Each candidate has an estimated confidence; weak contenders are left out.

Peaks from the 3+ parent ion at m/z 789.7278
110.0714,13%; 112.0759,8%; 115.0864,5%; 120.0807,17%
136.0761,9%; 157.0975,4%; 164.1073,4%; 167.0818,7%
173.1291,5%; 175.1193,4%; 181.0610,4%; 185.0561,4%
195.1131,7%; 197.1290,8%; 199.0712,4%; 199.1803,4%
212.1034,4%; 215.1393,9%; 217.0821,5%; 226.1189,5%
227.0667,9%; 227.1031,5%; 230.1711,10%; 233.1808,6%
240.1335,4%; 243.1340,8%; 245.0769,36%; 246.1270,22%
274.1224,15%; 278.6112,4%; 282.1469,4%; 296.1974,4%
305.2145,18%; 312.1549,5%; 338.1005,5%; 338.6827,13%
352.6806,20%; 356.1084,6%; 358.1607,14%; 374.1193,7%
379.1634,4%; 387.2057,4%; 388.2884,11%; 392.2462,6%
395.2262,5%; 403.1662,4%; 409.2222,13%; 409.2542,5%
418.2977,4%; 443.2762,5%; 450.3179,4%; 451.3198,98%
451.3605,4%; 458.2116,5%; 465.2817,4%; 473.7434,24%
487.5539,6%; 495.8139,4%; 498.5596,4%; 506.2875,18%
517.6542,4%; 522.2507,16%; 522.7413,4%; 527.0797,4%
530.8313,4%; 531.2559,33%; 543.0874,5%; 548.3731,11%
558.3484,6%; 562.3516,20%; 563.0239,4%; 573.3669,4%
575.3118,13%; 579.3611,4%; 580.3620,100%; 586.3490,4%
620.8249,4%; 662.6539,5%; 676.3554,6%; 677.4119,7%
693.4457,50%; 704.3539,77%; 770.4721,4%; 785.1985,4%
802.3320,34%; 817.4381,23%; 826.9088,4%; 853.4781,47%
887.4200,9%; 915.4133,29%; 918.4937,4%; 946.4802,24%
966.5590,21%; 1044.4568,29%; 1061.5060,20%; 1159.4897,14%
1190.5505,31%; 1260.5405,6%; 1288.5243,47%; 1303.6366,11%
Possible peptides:
  [TMTpro]-SNS[Phospho]ELEDEILC[Carbamidomethyl]LEK[TMTpro] (confidence 0.99)
Theoretical neutral mass: 2366.1574 Da | Share of listed intensity explained: 67% | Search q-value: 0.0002 | Precursor neutral mass: 2366.162 Da
Annotation:
ion	m/z
y_1	451.3198
y_2	580.3620
y_3	693.4457
y_4	853.4781
y_5	966.5590
b_1	392.2462
b_2	506.2875
b_4	802.3320
b_5	915.4133
b_6	1044.4568
b_7	1159.4897
b_8	1288.5243
y_2-H2O	562.3516
b_3-H3PO4	575.3118
b_4-H3PO4	704.3539
b_5-H3PO4	817.4381
b_6-H3PO4	946.4802
b_7-H3PO4	1061.5060
b_8-H3PO4	1190.5505
b_9-H3PO4	1303.6366
a_5	887.4200
internal-EL-CO	215.1393
internal-ED-CO	217.0821
internal-ED-H2O	227.0667
internal-EL	243.1340
internal-ED	245.0769
internal-LC[Carbamidomethyl]-CO	246.1270
internal-LC[Carbamidomethyl]	274.1224
internal-EDE-H2O	356.1084
internal-LED	358.1607
internal-EDE	374.1193
internal-ILC[Carbamidomethyl]	387.2057
internal-C[Carbamidomethyl]LE	403.1662
whole tag	305.2145

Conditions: Biological source: Homo sapiens. Recorded for this sample: strain: HEC-50B; material: cells; time: 12 days culture; extract: phosphopeptides (Fe-NTA enrichment); mixed conditions: wild type and MAPK14 knockout, 2D monolayer and 3D spheroid; fraction: 1. Digestion enzyme: trypsin. Mass spectrometer Orbitrap Exploris 480, fragmentation HCD.